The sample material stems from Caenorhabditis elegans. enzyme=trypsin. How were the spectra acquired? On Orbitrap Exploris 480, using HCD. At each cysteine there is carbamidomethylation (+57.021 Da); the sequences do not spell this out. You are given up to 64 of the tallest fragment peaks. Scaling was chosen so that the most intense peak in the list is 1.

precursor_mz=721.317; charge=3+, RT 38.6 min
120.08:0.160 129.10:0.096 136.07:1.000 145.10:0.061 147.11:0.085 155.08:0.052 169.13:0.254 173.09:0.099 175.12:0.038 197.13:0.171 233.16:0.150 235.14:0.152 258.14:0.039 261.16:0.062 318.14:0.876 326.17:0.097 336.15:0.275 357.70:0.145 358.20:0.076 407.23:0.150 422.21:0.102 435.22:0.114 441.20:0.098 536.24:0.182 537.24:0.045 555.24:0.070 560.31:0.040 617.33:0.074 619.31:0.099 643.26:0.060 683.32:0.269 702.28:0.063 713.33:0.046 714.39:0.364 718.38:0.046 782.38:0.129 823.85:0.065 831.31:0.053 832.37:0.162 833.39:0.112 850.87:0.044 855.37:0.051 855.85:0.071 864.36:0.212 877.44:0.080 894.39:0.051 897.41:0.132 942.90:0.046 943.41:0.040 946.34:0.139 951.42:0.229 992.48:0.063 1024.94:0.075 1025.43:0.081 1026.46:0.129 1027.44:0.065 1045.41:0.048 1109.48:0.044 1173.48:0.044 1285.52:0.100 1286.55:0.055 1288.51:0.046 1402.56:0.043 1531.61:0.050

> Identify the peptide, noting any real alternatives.
ATYVPVEDNM[Oxidation]EDVFNM[Oxidation]QK (prob. 99%)

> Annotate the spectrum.
147.11 [y1] | 422.21 [y3] | 536.24 [y4] | 683.32 [y5] | 782.38 [y6] | 897.41 [y7] | 1026.46 [y8] | 1173.48 [y9] | 1402.56 [y11] | 1531.61 [y12] | 864.36 [y14^2] | 173.09 [b2] | 336.15 [b3] | 435.22 [b4] | 129.10 [y1-H2O] | 258.14 [y2-NH3] | 619.31 [y5-CH4SO] | 1109.48 [y9-CH4SO] | 855.37 [y14-H2O^2] | 855.85 [y14-NH3^2] | 155.08 [b2-H2O] | 318.14 [b3-H2O] | 145.10 [a2] | 407.23 [a4] | 169.13 [int VP-CO] | 197.13 [int VP] | 326.17 [int PVE] | 441.20 [int PVED] | 555.24 [int PVEDN] | 702.28 [int PVEDNM[Oxidation]] | 120.08 [imm(F)] | 136.07 [imm(Y)]

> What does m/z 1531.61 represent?
The m/z 1531.61 peak is y12, meaning the last 12 residues (EDNMEDVFNMQK), charge 1+.

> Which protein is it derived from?
ATP-dependent RNA helicase glh-1 (glh-1, P34689), residues 294 to 311.

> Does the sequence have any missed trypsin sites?
Missed sites: 0.

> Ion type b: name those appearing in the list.
b2, b3 and b4.